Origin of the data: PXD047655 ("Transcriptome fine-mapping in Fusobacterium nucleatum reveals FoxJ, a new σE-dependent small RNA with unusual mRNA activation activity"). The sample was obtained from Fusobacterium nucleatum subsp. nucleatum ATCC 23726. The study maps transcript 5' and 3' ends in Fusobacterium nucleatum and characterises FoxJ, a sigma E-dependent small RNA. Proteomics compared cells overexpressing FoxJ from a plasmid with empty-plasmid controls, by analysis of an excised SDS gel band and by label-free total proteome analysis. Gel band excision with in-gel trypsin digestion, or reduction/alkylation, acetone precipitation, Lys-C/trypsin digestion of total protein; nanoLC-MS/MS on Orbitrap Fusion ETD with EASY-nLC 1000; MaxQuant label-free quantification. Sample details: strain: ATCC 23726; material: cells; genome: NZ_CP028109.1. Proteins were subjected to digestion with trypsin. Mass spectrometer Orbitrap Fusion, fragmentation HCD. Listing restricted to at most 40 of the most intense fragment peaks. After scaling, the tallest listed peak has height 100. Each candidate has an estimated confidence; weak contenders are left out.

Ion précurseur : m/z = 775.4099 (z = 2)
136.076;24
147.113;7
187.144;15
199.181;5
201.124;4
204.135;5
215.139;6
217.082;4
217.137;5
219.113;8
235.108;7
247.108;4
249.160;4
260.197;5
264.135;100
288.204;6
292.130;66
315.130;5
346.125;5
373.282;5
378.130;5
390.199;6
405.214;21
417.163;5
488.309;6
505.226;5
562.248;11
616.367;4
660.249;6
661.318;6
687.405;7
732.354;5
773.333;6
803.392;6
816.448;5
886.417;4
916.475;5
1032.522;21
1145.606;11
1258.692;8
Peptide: [Carbamidomethyl]-AYLISEEAQDLLK (70%)
What each peak is:
136.076;24 (immonium Y)
147.113;7 (y1)
187.144;15 (none)
199.181;5 (none)
201.124;4 (IS internal)
204.135;5 (none)
215.139;6 (none)
217.082;4 (SE internal)
217.137;5 (none)
219.113;8 (none)
235.108;7 (none)
247.108;4 (none)
249.160;4 (none)
260.197;5 (y2)
264.135;100 (a2)
288.204;6 (none)
292.130;66 (b2)
315.130;5 (AQD internal)
346.125;5 (SEE internal)
373.282;5 (y3)
378.130;5 (none)
390.199;6 (none)
405.214;21 (b3)
417.163;5 (SEEA internal)
488.309;6 (y4)
505.226;5 (none)
562.248;11 (none)
616.367;4 (y5)
660.249;6 (none)
661.318;6 (none)
687.405;7 (y6)
732.354;5 (none)
773.333;6 (none)
803.392;6 (none)
816.448;5 (y7)
886.417;4 (none)
916.475;5 (none)
1032.522;21 (y9)
1145.606;11 (y10)
1258.692;8 (y11)